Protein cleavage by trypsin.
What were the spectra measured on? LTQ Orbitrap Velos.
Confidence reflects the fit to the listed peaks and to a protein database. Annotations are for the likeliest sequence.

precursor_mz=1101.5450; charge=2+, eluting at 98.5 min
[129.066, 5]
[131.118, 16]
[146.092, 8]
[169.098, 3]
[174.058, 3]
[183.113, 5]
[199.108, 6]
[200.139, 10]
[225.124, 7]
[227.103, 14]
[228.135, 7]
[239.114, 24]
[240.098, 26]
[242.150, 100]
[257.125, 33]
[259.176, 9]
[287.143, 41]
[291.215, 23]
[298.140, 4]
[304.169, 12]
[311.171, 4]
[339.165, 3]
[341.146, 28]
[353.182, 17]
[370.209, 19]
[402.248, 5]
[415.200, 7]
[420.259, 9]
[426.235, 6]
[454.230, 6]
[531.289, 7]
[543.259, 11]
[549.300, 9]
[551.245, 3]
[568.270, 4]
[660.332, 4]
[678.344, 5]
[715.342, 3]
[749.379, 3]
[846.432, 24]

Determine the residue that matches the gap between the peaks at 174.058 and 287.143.
The residue matching the gap of 113.085 is leucine or isoleucine (L/I), residue mass 113.084.

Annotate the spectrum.
174.058 b1, 287.143 b2, 291.215 y1, 298.140 int. PAE, 341.146 int. PEN, 370.209 int. LQQ, 402.248 y2-H2O, 415.200 b3, 420.259 y2, 454.230 int. QVPE, 531.289 y3-H2O, 543.259 b4, 549.300 y3, 568.270 int. PENIN, 660.332 y4-H2O, 678.344 y4, 715.342 int. PENINF, 749.379 y5, 846.432 y6

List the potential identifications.
- (+42.01)-MLQQVPENINFPAEEEK(+144.10) (confidence 99%)

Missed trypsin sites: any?
Zero missed sites.

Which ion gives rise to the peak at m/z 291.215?
m/z 291.215: y1, the last residue (K), charge 1+.

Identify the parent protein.
Isoleucine--tRNA ligase, cytoplasmic (IARS1, P41252), residues 1 to 17.